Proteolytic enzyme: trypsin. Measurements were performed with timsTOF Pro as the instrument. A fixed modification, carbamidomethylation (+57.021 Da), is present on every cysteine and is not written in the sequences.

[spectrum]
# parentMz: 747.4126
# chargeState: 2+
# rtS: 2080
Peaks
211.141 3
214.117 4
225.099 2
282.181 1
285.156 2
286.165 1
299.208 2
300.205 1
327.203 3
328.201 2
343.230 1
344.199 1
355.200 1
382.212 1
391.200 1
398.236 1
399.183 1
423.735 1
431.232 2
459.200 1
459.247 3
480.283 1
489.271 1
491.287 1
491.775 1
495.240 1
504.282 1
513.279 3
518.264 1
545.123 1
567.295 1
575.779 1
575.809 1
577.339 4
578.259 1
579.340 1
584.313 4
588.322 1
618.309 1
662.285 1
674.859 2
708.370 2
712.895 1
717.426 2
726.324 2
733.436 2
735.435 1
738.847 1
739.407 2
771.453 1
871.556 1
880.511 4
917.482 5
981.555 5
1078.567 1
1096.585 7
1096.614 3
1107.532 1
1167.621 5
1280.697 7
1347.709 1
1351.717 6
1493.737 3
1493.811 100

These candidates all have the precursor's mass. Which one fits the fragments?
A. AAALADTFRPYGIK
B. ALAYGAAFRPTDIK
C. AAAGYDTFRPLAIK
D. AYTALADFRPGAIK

AAALADTFRPYGIK, option A. The b and y ion matches total 17 for A, 1 for B, 4 for C and 1 for D.

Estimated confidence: secure
Annotated peaks: y4 (480.28), y5 (577.34), y6 (733.44), y7 (880.51), y8 (981.56), y8 2+ (491.29), y9 (1096.59), y10 (1167.62), y10 2+ (584.31), y11 (1280.70), y12 (1351.72), b3 (214.12), b4 (327.20), b5 (398.24), b9 (917.48), b9 2+ (459.25), b13 (1347.71), y3-H2O (299.21), y9-H2O (1078.57), y10-NH3 2+ (575.81), prec (1493.81), int PYGI (431.23)